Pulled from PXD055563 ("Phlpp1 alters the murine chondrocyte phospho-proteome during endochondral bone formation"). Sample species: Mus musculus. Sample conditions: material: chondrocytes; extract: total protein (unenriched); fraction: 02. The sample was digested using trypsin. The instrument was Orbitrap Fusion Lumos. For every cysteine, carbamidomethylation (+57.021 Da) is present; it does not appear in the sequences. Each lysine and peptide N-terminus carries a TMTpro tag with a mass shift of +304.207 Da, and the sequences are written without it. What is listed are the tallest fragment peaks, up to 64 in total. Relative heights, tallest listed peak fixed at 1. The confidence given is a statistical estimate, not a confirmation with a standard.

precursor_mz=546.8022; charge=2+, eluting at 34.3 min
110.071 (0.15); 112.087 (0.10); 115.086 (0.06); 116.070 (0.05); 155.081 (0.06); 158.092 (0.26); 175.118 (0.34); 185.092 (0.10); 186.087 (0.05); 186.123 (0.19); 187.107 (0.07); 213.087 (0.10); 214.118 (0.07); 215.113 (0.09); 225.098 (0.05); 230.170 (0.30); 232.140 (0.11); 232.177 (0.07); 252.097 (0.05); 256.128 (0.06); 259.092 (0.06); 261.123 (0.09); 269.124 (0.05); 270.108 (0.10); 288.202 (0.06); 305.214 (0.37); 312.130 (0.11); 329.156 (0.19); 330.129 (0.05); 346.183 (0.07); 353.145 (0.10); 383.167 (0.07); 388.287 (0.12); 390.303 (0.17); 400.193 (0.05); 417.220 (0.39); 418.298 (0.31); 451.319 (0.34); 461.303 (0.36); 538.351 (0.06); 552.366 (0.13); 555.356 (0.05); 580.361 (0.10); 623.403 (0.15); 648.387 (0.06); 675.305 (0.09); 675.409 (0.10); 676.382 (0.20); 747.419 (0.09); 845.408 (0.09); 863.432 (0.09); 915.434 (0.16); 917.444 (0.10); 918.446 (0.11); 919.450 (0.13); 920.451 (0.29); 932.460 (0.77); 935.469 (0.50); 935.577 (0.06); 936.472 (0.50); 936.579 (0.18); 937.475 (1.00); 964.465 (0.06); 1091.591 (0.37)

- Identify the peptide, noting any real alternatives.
  IEEANGR, probability 95%

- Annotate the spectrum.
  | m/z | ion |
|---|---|
| 175.118 | y1 |
| 232.140 | y2 |
| 346.183 | y3 |
| 417.220 | y4 |
| 675.305 | y6 |
| 418.298 | b1 |
| 676.382 | b3 |
| 747.419 | b4 |
| 158.092 | y1-NH3 |
| 215.113 | y2-NH3 |
| 329.156 | y3-NH3 |
| 400.193 | y4-NH3 |
| 390.303 | a1 |
| 648.387 | a3 |
| 330.129 | internal EEA |
| 112.087 | Imm-R-NH3 |
| 305.214 | tag ion |